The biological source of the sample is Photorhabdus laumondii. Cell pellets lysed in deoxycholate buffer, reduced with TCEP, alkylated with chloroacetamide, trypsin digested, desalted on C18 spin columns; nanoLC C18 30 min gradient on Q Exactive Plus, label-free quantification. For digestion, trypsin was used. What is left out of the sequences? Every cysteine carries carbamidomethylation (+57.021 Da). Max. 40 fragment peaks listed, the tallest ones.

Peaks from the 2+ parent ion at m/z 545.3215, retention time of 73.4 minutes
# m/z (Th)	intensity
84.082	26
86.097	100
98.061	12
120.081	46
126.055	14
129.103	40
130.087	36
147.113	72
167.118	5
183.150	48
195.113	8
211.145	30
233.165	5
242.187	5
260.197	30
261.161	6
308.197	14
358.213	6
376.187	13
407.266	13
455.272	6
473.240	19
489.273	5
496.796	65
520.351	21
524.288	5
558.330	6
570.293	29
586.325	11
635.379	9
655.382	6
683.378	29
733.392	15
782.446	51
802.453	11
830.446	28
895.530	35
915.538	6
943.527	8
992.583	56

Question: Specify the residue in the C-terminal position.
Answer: K (lysine).

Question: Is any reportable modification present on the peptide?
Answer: Negative.

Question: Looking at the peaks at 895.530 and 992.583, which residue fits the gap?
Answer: The spacing of 97.053 matches proline (P), whose residue mass is 97.053.

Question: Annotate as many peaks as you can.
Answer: 84.082 (Imm-K-NH3), 86.097 (Imm-L/I), 120.081 (Imm-F), 129.103 (y1-H2O), 130.087 (y1-NH3), 147.113 (y1), 167.118 (a2), 183.150 (internal-PL-CO), 195.113 (b2), 211.145 (internal-PL), 233.165 (internal-LF-CO), 242.187 (y2-H2O), 260.197 (y2), 261.161 (internal-LF), 308.197 (b3), 358.213 (internal-PLF), 376.187 (internal-LFD), 407.266 (y3), 473.240 (internal-PLFD), 489.273 (internal-LFDL), 496.796 (y8^2+), 520.351 (y4), 570.293 (b5), 586.325 (internal-PLFDL), 635.379 (y5), 655.382 (a6), 683.378 (b6), 733.392 (internal-PLFDLF), 782.446 (y6), 802.453 (a7), 830.446 (b7), 895.530 (y7), 915.538 (a8), 943.527 (b8), 992.583 (y8)

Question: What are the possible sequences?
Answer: PPLFDLFLK
Chance of being right: 0.99

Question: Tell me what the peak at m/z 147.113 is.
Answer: m/z 147.113 is y1: the last residue (K), charge 1+.

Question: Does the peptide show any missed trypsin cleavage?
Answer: No missed cleavages.

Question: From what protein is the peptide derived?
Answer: Phosphoribosylaminoimidazole-succinocarboxamide synthase (purC, Q7N3H3), residues 115 to 123.

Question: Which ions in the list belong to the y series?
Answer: y1, y2, y3, y4, y5, y6, y7 and y8.